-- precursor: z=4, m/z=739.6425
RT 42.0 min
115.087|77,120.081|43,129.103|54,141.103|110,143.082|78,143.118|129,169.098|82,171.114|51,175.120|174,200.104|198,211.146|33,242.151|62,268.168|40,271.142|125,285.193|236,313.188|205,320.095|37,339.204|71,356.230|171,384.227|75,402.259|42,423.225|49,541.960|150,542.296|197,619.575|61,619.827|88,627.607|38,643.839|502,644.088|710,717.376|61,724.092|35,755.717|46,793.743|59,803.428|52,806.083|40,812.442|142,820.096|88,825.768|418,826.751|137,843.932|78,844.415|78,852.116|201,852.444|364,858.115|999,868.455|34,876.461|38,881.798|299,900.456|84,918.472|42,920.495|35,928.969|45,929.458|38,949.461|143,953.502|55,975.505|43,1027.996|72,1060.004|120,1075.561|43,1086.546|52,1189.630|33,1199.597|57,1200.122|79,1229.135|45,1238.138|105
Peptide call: AAGIAPPLDTVNPDFRDISFLVEDARR, 99%
Modifications: none
Calculated mass: 2954.5250 Da
Bond coverage: 13 of 26
Annotation: {"y22+++": 858.115, "y21+++": 825.768, "y23+++": 881.798, "a4": 285.193, "b4": 313.188, "b3": 200.104, "y13+++ isotope": 542.296, "y1": 175.120, "a5": 356.230, "y13+++": 541.960, "y13++": 812.442, "GI-CO internal": 143.118, "AP-CO internal": 141.103, "y21++": 1238.138, "AP internal": 169.098, "b2": 143.082, "a2": 115.087, "b5": 384.227, "GIAP internal": 339.204, "AGI internal": 242.151, "y18+++": 717.376, "y13-H2O++": 803.428, "GI internal": 171.114, "PPLD internal": 423.225, "y19+++": 755.717, "y21-H2O++": 1229.135, "y16++": 975.505, "y18++": 1075.561, "Imm-F": 120.081, "y15++": 918.472, "y3": 402.259, "PL internal": 211.146, "y20++": 1189.630}

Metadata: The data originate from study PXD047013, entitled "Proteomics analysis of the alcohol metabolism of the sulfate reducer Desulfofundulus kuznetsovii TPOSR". The sample was taken from Desulfofundulus sp. TPOSR. The sample: strain: TPOSR (DSM 110707); genome: GCF_011393055.1; material: cells; treatment: lactate (20 mM) as electron donor; time: mid-exponential phase. The proteins underwent trypsin digestion. Spectra were acquired by HCD fragmentation; the instrument was Orbitrap Exploris 480.